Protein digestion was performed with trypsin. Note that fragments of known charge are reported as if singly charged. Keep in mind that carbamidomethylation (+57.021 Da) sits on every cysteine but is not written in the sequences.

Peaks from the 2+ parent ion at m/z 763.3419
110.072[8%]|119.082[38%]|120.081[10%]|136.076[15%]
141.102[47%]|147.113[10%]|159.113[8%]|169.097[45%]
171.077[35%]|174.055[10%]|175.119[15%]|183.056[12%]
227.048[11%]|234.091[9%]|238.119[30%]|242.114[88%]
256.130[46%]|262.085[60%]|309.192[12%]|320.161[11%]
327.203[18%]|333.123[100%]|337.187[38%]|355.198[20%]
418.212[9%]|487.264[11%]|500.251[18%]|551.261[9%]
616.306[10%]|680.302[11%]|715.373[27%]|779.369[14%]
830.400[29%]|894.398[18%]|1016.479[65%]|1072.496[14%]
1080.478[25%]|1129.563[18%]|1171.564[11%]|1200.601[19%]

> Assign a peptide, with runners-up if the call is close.
TCAIWDVETM[+15.9949]QR
Conf.: 0.99

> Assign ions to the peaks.
333.123: b3; 1016.479: y8-CH4SO; 262.085: b2; 830.400: y7-CH4SO; 715.373: y6-CH4SO; 1080.478: y8; 1200.601: y10-CH4SO; 1129.563: y9-CH4SO; 894.398: y7; 175.119: y1; 779.369: y6; 487.264: y4-CH4SO; 680.302: y5; 616.306: y5-CH4SO; 234.091: a2; 551.261: y4

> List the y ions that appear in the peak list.
y1, y4, y5, y6, y7 and y8.

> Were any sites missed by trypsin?
None present.